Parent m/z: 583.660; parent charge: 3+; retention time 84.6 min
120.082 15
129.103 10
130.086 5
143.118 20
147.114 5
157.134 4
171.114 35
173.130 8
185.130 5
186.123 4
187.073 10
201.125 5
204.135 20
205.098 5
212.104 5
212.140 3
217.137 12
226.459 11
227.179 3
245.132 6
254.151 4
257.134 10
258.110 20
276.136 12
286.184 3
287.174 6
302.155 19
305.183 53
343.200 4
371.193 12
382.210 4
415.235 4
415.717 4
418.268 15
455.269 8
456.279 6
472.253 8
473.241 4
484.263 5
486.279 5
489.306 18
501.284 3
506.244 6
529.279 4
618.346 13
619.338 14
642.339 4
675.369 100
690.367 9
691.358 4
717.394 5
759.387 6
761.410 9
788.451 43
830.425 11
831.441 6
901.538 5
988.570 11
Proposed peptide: VAMIGFAASLLGEAITGK
Conf.: 70%
Also possible: VAMIGFAASILGEAITGK (prob. 30%)
Mass alone cannot separate the I and L versions.
Peak labels, assuming the first:
120.082 imm(F)
129.103 y1-H2O
130.086 y1-NH3
143.118 a2
147.114 y1
157.134 int AI-CO
171.114 b2
185.130 int AI
186.123 y2-H2O
187.073 int GE
201.125 y4-NH3++
204.135 y2
205.098 int GF
217.137 int MI-CO
245.132 int MI
258.110 int GEA
276.136 int GFA
287.174 y3-H2O
302.155 b3
305.183 y3
343.200 int AASL
371.193 int LGEA
415.235 b4
418.268 y4
472.253 b5
486.279 y10-NH3++
489.306 y5
618.346 y6
619.338 b6
675.369 y7
690.367 b7
761.410 b8
788.451 y8
830.425 b9-H2O
901.538 y9
988.570 y10

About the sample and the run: Digestion protease: trypsin. Fragmentation mode: HCD.